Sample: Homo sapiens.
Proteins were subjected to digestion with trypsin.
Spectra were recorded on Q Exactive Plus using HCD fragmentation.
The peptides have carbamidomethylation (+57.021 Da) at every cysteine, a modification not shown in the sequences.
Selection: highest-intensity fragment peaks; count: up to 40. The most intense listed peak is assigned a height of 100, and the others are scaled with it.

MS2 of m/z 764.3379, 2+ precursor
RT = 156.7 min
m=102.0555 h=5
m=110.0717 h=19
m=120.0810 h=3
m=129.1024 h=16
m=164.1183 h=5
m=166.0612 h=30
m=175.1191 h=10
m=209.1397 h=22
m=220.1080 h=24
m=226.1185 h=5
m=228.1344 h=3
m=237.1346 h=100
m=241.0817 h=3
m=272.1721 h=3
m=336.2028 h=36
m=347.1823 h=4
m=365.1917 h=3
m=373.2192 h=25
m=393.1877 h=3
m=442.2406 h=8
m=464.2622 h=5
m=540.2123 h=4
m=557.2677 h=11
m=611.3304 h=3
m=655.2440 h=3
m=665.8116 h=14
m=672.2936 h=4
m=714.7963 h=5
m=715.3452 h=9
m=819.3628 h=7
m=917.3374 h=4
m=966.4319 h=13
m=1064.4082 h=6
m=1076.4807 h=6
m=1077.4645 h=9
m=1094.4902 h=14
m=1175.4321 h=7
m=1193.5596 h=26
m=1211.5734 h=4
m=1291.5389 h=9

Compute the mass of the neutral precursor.
1526.661 Da, calculated as (m/z − 1.00728) × 2.

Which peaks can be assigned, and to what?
[(175.1191, "y_1"), (373.2192, "y_3"), (540.2123, "y_4"), (655.2440, "y_5"), (917.3374, "y_7"), (1064.4082, "y_8"), (1291.5389, "y_10"), (714.7963, "y_11++"), (237.1346, "b_2"), (336.2028, "b_3"), (464.2622, "b_4"), (611.3304, "b_5"), (442.2406, "y_4-H3PO4"), (557.2677, "y_5-H3PO4"), (672.2936, "y_6-H3PO4"), (819.3628, "y_7-H3PO4"), (966.4319, "y_8-H3PO4"), (1094.4902, "y_9-H3PO4"), (1175.4321, "y_9-NH3"), (1193.5596, "y_10-H3PO4"), (665.8116, "y_11-H3PO4++"), (209.1397, "a_2"), (715.3452, "prec-H3PO4++"), (228.1344, "int. VQ"), (365.1917, "int. HVQ"), (110.0717, "Imm-H"), (120.0810, "Imm-F")]

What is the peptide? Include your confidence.
VHVQFFDDS[+79.9663]PTR, high

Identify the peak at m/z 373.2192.
At m/z 373.2192: y_3, corresponding to the last 3 residues (PTR), charge 1+.

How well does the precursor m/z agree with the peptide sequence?
With a calculated m/z of 764.3350, the error comes to +3.8 ppm.